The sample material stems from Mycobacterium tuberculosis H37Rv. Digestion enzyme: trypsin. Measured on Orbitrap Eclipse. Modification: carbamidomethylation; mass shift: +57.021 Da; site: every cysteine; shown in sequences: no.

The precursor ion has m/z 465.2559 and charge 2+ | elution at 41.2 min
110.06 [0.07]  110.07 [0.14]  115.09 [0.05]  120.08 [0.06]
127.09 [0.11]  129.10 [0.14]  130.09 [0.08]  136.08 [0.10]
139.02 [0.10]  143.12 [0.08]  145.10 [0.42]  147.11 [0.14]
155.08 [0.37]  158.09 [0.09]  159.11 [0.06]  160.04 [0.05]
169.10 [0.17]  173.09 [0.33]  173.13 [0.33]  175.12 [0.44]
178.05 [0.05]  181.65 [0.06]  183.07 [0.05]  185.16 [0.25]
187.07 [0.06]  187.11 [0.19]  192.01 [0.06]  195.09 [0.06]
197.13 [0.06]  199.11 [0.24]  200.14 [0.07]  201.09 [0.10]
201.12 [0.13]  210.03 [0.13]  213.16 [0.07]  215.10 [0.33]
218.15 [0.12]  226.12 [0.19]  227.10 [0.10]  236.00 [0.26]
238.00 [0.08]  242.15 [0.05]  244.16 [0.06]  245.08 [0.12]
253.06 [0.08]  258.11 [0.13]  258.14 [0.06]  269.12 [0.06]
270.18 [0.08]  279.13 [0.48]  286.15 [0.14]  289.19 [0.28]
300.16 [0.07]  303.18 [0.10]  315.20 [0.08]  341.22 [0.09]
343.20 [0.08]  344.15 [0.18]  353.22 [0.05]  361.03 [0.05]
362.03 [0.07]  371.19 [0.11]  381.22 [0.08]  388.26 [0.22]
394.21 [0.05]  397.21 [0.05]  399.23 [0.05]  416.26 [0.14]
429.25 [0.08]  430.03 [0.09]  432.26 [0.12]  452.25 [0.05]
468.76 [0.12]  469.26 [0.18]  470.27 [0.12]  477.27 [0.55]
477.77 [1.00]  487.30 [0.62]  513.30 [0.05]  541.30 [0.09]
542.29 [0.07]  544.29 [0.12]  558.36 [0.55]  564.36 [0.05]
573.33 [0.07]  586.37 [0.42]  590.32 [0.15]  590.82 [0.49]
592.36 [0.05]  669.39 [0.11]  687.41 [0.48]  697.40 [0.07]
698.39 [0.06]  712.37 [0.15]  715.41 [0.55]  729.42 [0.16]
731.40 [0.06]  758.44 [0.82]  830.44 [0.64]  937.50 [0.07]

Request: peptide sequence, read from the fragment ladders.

Precursor neutral mass is 928.497 Da (m/z 465.2559, charge state 2+).

y-ion ladder, read starting at the C-terminus, from H2O plus a proton (19.018):
y1 175.12: +156.10 = R
y2 303.18: +128.06 = Q
y3 416.26: +113.08 = L/I
y4 487.30: +71.04 = A
y5 586.37: +99.07 = V
y6 715.41: +129.04 = E
y7 830.44: +115.03 = D
The gap from the last y ion to the whole peptide (MH+) is 99.06, which corresponds to V

For the b series, read from the N-terminus and start from a proton (1.007):
b2 215.10: +214.09 = a gap, perhaps D + V
b3 344.15: +129.05 = E

The peptide matched here is VDEVALQR; its mass is calculated as 928.498 Da. These steps cannot tell L from I.

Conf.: near certain
Fragment ions:
ion	m/z
y1	175.12
y2	303.18
y3	416.26
y4	487.30
y5	586.37
y6	715.41
y7	830.44
b2	215.10
b3	344.15
y1-NH3	158.09
y2-NH3	286.15
y6-H2O	697.40
y6-NH3	698.39
a2	187.11
internal EVA	300.16
Probably mixed in: ATAEGLVAAK/2 at m/z 465.77, with y1 147.11, b2 173.09, y2 218.15, y3 289.19, y4 388.26, y6 558.36, y7 687.41, y8 758.44